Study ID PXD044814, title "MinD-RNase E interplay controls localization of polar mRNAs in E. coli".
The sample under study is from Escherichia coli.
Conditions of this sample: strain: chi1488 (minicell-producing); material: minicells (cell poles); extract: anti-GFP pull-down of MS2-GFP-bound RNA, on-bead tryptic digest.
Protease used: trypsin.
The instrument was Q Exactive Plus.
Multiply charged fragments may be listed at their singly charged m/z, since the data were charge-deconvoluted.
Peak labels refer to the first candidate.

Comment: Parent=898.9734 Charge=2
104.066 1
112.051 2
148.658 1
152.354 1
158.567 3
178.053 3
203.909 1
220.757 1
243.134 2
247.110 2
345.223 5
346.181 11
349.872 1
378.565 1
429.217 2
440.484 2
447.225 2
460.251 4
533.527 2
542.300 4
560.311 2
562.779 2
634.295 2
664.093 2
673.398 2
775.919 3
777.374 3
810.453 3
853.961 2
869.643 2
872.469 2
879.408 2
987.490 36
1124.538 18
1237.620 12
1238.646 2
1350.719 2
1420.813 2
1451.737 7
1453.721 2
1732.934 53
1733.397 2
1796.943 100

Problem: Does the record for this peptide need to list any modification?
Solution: Yes, it is modified: oxidation on M1.

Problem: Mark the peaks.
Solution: 345.22: y3 +GLR, 460.25: y4 +D, 987.49: y9, 1124.54: y10 +H, 562.78: y10^2, 1237.62: y11 +I, 1350.72: y12 +L, 775.92: y14^2 +VT, 247.11: b2 +M[Oxidation]V, 346.18: b3 +V, 447.23: b4 +T, 560.31: b5 +L, 673.40: b6 +I, 810.45: b7 +H, 429.22: b4-H2O, 542.30: b5-H2O, 1796.94: precursor

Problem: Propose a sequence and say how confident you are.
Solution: M[Oxidation]VVTLIHPIAMDDGLR 0.99